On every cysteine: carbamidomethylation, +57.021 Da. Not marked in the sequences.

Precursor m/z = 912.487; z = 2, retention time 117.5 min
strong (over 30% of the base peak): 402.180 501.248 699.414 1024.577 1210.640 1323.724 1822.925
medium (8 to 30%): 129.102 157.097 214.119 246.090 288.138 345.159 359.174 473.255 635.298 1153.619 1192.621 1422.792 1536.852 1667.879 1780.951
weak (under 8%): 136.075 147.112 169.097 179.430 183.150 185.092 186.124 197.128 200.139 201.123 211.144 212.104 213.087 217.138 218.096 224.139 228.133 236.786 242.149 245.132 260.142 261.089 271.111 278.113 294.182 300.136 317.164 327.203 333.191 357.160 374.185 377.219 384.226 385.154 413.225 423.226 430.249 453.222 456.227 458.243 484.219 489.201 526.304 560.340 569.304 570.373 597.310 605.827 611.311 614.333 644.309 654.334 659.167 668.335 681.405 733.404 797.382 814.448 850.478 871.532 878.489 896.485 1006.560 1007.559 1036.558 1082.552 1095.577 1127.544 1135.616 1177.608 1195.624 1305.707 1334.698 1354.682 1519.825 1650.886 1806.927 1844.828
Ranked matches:
1. [+43.0058]-IMNVIGEPIDERGPIK | moderate
Measured neutral mass: 1822.959 Da
Annotated peaks:
1210.640  y11
1323.724  y12
1024.577  y9
402.180  b3
501.248  b4
699.414  y6
246.090  internal-MN
129.102  a1
157.097  b1
288.138  b2
345.159  internal-MNV
1153.619  y10
1422.792  y13
473.255  a4
1667.879  y15
214.119  internal-NV
1192.621  y11-18
814.448  y7
458.243  internal-MNVI
147.112  y1
186.124  internal-NV-28
570.373  y5
1305.707  y12-18
1007.559  y9-17
614.333  b5
374.185  a3
385.154  b3-17
327.203  internal-NVI
611.311  internal-PIDER
681.405  y6-18
605.827  y11(2+)
211.144  internal-PI
183.150  internal-PI-28
484.219  b4-17
260.142  a2
218.096  internal-MN-28
1135.616  y10-18
597.310  b5-17
1006.560  y9-18
668.335  internal-PIDERG
384.226  internal-NVIG

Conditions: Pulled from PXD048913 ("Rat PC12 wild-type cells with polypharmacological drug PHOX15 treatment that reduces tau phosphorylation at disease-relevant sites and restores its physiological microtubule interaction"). Derived from Rattus norvegicus. Peptides were generated by digestion with trypsin. Tandem mass spectra were obtained on Q Exactive.